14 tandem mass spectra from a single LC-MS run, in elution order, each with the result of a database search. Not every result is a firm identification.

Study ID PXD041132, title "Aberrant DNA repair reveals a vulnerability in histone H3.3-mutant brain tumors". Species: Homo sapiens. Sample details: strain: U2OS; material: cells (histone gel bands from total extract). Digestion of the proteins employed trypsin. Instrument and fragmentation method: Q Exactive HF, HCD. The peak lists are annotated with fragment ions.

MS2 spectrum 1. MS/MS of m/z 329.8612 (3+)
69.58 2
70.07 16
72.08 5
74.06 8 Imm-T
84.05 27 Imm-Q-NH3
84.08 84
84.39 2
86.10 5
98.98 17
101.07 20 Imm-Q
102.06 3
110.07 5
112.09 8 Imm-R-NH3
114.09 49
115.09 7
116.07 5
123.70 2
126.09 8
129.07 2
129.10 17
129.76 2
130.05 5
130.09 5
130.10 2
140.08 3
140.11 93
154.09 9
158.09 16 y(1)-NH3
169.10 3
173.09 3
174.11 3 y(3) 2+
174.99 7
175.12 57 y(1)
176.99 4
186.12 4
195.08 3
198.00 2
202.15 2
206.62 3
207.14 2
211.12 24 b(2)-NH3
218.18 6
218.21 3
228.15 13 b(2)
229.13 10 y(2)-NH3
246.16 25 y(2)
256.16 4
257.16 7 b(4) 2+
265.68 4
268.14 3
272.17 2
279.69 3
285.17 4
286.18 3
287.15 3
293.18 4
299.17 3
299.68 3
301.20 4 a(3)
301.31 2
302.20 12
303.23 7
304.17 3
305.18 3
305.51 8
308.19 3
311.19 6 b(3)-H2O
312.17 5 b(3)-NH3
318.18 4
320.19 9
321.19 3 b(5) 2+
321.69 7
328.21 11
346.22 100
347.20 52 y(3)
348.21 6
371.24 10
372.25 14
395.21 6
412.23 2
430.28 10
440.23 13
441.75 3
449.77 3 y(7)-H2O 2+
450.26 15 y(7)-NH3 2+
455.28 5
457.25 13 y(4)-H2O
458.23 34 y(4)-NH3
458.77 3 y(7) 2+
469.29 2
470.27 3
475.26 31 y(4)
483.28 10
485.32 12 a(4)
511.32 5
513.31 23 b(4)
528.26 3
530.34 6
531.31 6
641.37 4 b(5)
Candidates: {"ARTK(+56.03)QTAR": "probable"}

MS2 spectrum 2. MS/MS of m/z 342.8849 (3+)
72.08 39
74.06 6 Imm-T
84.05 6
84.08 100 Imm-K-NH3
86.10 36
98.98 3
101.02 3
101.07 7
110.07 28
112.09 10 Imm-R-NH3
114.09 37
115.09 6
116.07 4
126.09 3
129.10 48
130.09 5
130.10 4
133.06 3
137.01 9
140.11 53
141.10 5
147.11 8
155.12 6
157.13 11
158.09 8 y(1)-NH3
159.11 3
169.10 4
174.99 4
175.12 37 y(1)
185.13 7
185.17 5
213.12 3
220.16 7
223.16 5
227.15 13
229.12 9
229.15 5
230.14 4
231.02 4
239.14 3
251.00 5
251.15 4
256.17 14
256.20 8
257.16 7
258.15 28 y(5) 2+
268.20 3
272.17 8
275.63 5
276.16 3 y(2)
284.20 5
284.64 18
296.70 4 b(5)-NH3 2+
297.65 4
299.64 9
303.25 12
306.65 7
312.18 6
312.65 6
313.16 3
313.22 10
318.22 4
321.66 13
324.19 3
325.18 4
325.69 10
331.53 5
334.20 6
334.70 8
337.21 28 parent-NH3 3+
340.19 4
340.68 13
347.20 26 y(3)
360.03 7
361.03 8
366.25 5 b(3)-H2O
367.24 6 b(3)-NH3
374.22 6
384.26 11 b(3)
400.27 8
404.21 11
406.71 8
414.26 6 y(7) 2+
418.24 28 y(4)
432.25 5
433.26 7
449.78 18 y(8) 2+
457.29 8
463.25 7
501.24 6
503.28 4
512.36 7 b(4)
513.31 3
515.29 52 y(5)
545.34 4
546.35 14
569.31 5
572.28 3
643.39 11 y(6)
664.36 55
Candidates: {"KAK(+56.03)KPAATR": "favoured"}

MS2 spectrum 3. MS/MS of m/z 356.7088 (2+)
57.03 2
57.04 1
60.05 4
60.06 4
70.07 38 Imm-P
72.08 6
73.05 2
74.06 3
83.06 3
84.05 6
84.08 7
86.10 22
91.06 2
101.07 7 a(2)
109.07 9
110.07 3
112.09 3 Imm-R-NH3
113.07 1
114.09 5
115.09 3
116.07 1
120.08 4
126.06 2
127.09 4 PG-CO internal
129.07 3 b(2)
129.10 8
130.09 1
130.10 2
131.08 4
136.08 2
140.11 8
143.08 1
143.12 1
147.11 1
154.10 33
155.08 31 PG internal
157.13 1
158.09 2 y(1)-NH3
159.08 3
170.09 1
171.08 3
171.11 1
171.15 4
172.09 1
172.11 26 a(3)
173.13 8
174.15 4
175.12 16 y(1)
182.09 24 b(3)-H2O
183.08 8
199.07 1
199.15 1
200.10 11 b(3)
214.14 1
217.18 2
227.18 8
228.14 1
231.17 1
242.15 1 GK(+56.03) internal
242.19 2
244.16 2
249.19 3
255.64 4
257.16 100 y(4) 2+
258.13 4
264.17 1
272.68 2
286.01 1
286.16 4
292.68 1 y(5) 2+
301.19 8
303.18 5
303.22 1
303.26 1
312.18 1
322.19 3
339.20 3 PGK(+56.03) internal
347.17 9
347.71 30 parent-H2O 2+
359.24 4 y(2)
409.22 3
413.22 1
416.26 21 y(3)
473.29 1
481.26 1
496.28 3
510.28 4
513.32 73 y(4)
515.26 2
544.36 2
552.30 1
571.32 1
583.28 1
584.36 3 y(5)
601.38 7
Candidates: {"AGAPGK(+56.03)R": "outside chance", "AGAGPK(+56.03)R": "outside chance"}

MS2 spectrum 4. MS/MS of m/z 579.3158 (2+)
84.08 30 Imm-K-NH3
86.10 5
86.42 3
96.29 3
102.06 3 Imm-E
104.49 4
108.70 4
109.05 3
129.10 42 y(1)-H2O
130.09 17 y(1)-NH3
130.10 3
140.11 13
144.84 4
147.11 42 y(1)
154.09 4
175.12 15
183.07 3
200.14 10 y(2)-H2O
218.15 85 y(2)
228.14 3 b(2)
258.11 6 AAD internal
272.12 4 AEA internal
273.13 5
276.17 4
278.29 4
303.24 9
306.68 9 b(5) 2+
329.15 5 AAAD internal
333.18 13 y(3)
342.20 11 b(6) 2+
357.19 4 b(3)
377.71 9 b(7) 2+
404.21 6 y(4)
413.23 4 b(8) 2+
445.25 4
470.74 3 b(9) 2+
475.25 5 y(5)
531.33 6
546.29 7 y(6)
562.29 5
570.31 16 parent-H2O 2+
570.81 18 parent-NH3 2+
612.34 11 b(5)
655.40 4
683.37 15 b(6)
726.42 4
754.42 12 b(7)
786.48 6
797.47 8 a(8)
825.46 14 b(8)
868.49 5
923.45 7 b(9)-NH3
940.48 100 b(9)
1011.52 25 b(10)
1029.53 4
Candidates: {"RAEAK(+56.03)AAADAK": "probable"}

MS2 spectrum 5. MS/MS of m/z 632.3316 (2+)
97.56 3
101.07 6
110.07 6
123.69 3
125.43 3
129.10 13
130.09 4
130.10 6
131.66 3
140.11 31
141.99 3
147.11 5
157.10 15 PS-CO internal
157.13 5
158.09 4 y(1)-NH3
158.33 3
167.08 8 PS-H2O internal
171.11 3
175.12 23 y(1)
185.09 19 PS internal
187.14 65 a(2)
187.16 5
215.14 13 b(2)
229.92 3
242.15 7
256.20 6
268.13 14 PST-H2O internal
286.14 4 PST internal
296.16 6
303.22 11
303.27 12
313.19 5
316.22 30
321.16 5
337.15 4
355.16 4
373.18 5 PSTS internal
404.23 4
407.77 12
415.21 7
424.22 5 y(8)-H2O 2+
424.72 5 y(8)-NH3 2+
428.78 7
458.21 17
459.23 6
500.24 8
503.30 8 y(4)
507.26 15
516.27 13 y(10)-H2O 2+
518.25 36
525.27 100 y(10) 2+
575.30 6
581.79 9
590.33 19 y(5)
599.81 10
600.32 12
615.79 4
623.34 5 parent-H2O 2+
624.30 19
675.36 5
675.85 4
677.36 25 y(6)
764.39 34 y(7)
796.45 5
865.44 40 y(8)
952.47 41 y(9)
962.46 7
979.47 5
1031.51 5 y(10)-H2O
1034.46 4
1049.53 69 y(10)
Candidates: {"TLPSTSSSGSK(+56.03)R": "probable"}

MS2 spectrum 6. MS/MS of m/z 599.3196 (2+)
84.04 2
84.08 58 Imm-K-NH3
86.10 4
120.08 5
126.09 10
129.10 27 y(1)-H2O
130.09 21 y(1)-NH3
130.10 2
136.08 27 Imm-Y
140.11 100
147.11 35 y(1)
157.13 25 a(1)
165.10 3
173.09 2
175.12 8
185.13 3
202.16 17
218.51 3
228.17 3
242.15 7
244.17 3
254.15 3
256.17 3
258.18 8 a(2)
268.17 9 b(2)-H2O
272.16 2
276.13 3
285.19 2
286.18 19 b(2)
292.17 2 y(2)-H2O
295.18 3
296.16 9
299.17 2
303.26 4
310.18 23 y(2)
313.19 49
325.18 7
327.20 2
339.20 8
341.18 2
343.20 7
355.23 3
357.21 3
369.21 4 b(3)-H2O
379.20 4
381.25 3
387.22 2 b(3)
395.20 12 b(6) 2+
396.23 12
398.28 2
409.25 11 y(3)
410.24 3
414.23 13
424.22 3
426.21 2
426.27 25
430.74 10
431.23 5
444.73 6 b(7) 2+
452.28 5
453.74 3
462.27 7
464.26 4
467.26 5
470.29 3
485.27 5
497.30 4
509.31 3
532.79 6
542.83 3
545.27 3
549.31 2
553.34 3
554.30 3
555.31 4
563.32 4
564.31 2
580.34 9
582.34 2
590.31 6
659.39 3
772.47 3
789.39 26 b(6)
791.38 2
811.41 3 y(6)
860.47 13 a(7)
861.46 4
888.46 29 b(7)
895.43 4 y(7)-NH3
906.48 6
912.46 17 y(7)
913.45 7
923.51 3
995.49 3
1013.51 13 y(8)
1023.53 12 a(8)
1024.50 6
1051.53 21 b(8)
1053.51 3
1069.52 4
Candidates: {"K(+56.03)TTMRDVYK": "probable"}

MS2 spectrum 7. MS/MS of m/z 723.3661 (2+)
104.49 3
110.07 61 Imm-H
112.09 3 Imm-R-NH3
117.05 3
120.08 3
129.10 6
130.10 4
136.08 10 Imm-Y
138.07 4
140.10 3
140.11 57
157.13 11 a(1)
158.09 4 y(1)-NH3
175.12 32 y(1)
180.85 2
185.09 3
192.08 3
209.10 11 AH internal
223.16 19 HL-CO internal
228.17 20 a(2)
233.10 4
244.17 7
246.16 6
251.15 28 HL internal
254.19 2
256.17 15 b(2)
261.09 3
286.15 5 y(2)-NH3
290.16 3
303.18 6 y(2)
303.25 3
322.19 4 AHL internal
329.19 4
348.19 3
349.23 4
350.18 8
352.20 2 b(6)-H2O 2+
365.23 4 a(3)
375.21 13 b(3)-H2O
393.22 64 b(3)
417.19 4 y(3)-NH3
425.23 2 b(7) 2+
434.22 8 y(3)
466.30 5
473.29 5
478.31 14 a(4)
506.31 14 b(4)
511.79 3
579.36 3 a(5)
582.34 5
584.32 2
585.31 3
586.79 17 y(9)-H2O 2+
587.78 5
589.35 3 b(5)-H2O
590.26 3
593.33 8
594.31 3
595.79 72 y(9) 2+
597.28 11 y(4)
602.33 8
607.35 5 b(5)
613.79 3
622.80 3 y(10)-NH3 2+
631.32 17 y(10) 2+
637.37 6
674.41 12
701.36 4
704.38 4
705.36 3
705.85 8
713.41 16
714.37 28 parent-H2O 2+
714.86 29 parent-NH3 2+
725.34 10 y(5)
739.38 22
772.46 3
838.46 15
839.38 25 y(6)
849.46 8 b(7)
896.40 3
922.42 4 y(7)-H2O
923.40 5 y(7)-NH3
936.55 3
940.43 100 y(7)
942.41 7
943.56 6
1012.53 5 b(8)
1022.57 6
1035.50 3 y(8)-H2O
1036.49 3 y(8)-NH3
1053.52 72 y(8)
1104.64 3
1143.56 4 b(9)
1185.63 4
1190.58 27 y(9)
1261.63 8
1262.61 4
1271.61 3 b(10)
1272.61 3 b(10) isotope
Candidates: {"K(+56.03)AHLTNQYMQR": "probable"}

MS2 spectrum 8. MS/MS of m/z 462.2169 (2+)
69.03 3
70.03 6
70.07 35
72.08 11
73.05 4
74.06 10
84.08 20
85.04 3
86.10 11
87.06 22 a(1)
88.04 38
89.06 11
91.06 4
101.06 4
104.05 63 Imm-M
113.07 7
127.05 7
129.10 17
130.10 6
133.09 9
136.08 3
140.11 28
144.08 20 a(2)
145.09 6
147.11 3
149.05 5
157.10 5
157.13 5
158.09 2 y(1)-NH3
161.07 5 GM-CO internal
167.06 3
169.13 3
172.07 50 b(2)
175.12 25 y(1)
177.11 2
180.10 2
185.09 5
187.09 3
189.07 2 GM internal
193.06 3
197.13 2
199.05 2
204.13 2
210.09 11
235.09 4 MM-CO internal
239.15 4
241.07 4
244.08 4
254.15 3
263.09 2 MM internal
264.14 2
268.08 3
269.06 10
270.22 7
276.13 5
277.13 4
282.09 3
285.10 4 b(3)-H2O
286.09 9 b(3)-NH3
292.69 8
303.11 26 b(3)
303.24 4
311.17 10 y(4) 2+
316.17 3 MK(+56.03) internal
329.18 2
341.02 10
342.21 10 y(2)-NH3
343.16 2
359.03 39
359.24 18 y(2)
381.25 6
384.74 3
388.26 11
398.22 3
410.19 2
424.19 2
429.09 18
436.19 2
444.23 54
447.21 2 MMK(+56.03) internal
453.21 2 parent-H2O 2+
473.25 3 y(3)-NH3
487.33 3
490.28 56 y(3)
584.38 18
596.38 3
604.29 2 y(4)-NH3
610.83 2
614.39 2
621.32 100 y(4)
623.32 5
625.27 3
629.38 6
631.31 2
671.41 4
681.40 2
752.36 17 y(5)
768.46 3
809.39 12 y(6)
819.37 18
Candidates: {"NGMMMK(+56.03)R": "probable"}

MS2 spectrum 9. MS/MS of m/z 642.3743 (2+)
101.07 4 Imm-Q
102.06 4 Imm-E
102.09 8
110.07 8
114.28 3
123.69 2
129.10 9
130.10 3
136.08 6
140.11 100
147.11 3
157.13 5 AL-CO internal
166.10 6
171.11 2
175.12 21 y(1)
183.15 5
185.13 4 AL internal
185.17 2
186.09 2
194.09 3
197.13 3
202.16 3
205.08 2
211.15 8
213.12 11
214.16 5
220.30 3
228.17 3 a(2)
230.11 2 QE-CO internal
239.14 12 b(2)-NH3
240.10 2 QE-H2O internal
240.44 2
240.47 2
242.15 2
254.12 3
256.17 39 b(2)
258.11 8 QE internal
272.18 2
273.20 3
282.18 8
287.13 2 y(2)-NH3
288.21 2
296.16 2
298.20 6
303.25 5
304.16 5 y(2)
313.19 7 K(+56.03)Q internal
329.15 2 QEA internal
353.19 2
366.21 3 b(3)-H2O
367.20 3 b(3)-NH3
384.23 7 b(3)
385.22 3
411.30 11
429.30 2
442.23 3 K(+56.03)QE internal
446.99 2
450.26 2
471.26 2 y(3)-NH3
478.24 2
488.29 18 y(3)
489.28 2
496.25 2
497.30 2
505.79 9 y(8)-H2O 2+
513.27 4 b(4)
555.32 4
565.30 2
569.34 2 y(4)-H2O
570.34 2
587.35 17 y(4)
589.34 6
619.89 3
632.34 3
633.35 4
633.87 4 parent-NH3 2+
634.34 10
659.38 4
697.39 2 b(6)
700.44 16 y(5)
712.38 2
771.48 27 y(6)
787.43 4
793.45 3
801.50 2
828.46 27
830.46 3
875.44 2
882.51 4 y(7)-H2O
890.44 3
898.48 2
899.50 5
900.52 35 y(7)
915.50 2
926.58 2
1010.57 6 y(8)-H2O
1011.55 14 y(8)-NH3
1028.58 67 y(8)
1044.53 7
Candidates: {"AK(+56.03)QEALVK(+56.03)ER": "probable"}

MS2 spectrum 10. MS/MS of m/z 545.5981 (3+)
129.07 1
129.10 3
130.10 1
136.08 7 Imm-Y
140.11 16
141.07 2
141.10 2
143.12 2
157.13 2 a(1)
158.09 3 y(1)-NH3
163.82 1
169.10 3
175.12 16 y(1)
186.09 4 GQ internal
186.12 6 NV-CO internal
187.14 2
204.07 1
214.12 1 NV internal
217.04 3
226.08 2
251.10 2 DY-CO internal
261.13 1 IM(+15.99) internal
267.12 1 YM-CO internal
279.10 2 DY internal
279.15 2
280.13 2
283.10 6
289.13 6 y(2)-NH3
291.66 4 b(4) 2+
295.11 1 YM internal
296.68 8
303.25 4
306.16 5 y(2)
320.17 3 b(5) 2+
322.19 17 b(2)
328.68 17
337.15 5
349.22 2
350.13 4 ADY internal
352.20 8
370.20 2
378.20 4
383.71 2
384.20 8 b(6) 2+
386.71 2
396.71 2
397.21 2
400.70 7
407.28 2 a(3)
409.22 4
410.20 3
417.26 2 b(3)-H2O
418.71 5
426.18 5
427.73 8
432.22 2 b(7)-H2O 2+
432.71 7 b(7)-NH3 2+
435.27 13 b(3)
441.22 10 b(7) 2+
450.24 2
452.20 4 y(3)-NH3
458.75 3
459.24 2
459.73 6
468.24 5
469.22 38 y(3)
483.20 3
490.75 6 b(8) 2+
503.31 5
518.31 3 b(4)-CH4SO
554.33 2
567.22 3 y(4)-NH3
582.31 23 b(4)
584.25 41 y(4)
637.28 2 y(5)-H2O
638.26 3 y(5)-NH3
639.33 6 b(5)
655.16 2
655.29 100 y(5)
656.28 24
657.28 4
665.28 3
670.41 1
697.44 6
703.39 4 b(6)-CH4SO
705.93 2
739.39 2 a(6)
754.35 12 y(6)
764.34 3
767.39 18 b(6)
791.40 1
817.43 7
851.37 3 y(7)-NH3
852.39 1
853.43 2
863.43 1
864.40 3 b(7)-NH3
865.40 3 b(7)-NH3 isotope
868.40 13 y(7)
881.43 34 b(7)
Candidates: {"K(+56.03)HIM(+15.99)GQNVADYMR": "favoured", "(+56.03)-KHIM(+15.99)GQNVADYMR": "outside chance"}

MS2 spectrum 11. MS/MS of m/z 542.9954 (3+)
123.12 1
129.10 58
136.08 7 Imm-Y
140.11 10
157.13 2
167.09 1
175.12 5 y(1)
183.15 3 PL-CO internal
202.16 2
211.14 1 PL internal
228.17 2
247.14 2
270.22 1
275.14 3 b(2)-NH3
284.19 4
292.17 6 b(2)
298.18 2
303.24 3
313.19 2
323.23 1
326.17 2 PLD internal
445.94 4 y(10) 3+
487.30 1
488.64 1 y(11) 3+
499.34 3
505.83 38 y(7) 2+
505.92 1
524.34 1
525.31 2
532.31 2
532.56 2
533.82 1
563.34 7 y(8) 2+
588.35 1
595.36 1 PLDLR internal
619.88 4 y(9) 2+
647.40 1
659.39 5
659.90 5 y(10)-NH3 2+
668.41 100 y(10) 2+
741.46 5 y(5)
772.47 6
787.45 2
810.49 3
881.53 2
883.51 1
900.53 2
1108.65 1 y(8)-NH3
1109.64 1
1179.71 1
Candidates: {"YKPLDLRPK(+56.03)K(+56.03)TR": "probable"}

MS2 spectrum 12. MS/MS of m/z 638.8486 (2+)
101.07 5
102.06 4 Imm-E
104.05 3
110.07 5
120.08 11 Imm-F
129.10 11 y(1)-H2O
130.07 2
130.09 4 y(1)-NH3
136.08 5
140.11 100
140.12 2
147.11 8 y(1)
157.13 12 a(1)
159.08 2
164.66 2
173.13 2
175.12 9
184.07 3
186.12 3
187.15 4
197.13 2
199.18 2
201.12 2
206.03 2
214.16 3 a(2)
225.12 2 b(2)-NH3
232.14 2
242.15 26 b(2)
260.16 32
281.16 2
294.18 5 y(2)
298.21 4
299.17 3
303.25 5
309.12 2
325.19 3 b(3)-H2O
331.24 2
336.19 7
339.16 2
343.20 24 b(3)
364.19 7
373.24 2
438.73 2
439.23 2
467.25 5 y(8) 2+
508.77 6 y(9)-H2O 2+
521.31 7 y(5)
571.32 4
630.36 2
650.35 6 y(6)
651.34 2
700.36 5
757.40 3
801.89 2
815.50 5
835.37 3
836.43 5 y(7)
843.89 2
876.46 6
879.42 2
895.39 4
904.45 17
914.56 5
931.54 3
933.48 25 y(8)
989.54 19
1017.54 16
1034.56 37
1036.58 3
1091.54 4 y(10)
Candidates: {"K(+56.03)GTPWEGGLFK isolated at M+1": "uncertain"}

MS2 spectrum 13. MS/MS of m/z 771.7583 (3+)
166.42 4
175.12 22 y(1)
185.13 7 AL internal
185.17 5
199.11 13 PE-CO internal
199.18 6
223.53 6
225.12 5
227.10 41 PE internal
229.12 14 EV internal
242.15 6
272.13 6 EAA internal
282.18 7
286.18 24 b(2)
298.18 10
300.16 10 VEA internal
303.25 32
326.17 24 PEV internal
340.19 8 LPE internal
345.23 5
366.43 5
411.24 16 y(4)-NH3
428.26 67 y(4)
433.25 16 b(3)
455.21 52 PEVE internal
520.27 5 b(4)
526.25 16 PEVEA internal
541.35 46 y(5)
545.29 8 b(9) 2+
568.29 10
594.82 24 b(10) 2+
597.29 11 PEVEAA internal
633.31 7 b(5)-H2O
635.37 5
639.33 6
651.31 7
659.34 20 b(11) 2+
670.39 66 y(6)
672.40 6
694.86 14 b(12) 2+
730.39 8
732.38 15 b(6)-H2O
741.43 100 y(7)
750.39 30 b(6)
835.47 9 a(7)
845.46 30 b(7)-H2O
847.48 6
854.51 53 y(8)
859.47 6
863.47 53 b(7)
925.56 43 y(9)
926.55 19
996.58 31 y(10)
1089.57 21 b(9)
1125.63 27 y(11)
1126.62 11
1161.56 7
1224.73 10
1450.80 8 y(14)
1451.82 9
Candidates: {"TK(+56.03)FSMVLPEVEAALAEIPGVR": "probable"}

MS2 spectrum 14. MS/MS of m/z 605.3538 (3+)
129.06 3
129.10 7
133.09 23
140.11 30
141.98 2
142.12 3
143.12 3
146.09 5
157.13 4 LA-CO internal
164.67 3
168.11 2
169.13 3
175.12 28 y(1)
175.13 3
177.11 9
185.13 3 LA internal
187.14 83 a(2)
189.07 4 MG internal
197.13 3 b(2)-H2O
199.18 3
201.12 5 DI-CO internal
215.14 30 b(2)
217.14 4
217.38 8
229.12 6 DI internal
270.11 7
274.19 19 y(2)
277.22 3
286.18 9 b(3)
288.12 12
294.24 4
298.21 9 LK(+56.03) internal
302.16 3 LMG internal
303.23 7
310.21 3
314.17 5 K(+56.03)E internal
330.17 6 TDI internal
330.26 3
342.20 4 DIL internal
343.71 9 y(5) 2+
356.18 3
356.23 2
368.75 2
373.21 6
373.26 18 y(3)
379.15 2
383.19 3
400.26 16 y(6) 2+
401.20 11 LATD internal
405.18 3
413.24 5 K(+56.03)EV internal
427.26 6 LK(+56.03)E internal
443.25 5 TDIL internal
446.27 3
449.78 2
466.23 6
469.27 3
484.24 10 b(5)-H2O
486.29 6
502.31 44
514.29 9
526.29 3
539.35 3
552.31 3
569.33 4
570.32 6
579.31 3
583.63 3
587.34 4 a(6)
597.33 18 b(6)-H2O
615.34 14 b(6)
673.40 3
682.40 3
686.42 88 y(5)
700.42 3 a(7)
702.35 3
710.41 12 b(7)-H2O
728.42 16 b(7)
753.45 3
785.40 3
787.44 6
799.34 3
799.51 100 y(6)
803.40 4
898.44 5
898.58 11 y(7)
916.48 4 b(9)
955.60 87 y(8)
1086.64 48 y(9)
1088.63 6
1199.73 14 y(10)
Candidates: {"TLATDILMGVLK(+56.03)EVVR": "probable"}